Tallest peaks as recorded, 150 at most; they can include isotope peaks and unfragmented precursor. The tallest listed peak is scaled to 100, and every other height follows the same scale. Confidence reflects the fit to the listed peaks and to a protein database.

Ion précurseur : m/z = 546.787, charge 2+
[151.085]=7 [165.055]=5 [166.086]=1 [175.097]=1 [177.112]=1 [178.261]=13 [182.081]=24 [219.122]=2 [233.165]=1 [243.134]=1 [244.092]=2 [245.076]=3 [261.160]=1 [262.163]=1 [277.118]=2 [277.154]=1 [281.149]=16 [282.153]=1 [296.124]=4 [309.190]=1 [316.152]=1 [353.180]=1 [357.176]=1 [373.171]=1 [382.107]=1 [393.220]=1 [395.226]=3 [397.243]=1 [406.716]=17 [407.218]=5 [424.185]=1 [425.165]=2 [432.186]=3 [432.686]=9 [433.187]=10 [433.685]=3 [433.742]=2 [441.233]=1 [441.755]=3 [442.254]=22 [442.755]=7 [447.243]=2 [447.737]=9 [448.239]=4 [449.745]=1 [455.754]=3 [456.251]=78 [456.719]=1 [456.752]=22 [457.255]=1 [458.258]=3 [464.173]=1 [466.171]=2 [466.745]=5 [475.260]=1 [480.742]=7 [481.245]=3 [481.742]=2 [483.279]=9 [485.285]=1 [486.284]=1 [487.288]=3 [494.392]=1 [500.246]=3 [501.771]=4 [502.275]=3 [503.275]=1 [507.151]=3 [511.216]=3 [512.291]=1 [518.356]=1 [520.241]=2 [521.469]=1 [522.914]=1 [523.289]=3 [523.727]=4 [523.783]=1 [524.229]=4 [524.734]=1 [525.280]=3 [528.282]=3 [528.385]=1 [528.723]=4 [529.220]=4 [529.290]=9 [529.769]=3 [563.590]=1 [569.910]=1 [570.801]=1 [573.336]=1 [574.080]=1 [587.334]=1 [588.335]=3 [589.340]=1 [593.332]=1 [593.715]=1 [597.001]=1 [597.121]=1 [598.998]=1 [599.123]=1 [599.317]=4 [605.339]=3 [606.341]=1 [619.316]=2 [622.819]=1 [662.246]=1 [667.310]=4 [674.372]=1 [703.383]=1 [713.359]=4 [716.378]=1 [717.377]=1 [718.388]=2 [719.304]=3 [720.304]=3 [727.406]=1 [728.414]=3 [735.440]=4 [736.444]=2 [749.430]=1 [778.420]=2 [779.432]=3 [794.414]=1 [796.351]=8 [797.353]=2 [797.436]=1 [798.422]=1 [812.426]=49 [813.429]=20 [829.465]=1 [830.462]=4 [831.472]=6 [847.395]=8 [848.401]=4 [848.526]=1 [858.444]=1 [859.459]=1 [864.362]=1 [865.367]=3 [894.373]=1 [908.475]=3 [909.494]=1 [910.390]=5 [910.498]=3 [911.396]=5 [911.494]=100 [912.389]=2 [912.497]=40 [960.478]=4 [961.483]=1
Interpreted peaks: 182.081 -> y1 +Y, 281.149 -> y2 +V, 593.332 -> y5 +VNV, 749.430 -> y6 +R, 500.246 -> b4, 599.317 -> b5 +V, 713.359 -> b6 +N, 812.426 -> b7 +V, 406.716 -> b7++, 911.494 -> b8 +V, 456.251 -> b8++, 794.414 -> b7-H2O, 447.243 -> b8-H2O++, 447.737 -> b8-NH3++, 316.152 -> a3, 282.153 -> y2 13C, 407.218 -> b7++ 13C, 448.239 -> b8-NH3++ 13C, 456.752 -> b8++ 13C, 457.255 -> b8++ 13C2, 813.429 -> b7 13C, 912.497 -> b8 13C
ID: DDIRVNVVY, 99%
Modified residues: none | Molecular formula: C48H77N13O16 | Explained intensity: 53% | Cleavages seen: 6 of 8 | Observed mass: 1091.559 Da | Residues the ladder does not order: D1-I3
Probable second peptide in the scan: NEIVLKVNY, 2+, precursor 546.31. Ions: 244.092 -> b2, 296.124 -> y2, 357.176 -> b3, 523.289 -> y4, 735.440 -> y6, 848.526 -> y7

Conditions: The biological source of the sample is Homo sapiens. Conditions of this sample: material: brain tumor tissue; clinical group: medulloblastoma; extract: HLA class I immunoprecipitation (W6/32). These peptides were analyzed without prior protease digestion. Recorded with CID fragmentation (instrument: Orbitrap Fusion Lumos).